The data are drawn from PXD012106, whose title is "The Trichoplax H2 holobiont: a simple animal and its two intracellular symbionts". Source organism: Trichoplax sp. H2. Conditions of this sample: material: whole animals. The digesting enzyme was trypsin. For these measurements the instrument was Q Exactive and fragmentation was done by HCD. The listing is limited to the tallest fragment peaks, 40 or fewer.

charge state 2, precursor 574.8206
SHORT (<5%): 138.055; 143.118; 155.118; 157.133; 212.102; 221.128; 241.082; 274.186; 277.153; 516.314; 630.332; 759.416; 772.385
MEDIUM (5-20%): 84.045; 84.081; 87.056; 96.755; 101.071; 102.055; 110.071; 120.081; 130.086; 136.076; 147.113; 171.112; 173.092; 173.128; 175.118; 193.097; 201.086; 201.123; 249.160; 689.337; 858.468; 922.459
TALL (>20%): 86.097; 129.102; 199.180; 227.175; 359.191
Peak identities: y1 +K (147.113); y5 (516.314); y9 (922.459); b2 +IL (227.175); y1-H2O (129.102); y1-NH3 (130.086); y2-NH3 (201.123); y9-CH4SO (858.468); a2 (199.180); int. LG-CO (143.118); int. LG (171.112); immonium Q-NH3 (84.045); immonium K-NH3 (84.081); immonium L/I (86.097); immonium Q (101.071)
Interpretation: ILASTM[Oxidation]LGQAK (highly likely)
Error: -0.4 ppm; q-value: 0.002; From protein: Multifunctional fusion protein (TRIADDRAFT_26837, B3S075); Location: 113-123